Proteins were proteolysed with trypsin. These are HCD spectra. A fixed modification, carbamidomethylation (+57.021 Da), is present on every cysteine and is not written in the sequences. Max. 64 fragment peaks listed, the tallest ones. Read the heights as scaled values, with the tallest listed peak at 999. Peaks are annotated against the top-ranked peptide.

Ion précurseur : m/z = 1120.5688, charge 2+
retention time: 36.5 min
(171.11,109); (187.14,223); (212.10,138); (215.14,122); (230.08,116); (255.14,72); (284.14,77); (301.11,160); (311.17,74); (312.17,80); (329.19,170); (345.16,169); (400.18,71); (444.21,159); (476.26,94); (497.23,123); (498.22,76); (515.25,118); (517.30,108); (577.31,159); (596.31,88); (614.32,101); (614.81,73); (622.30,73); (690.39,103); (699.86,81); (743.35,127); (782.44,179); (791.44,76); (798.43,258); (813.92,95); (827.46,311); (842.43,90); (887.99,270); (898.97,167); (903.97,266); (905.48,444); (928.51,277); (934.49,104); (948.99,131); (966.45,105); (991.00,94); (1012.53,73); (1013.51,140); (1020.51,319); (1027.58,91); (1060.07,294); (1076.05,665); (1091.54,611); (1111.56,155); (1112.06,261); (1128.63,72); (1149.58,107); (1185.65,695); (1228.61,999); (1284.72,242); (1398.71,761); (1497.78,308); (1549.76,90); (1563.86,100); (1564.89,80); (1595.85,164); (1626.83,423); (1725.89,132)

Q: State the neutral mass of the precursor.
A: Subtract 1.00728 from the m/z and multiply the result by 2: 2239.123 Da.

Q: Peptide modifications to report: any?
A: Yes, this peptide has acetylation on K9.

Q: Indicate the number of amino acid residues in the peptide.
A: Its length is 20 residues.

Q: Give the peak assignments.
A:
  329.19 y3
  476.26 y4
  577.31 y5
  690.39 y6
  791.44 y7
  905.48 y8
  1020.51 y9
  1091.54 y10
  1228.61 y11
  614.81 y11^2
  1398.71 y12
  699.86 y12^2
  1497.78 y13
  1626.83 y14
  813.92 y14^2
  1725.89 y15
  898.97 y16^2
  1013.51 y18^2
  215.14 b2
  444.21 b4
  515.25 b5
  614.32 b6
  743.35 b7
  842.43 b8
  1012.53 b9
  1149.58 b10
  255.14 y2-17
  312.17 y3-17
  311.17 b3-18
  497.23 b5-18
  498.22 b5-17
  596.31 b6-18
  187.14 a2
  1111.56 prec-18^2
  1112.06 prec-17^2
  171.11 internal AV
  230.08 internal ND
  301.11 internal NDA
  400.18 internal NDAV

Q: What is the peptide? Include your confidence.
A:
#1 TLNDAVEVK[Acetyl]HADNTLTFGPR (confidence 90%)

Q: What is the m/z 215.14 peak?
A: The identity of the m/z 215.14 peak is b2: the first 2 residues (TL), charge 1+.

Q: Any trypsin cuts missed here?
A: Zero missed sites.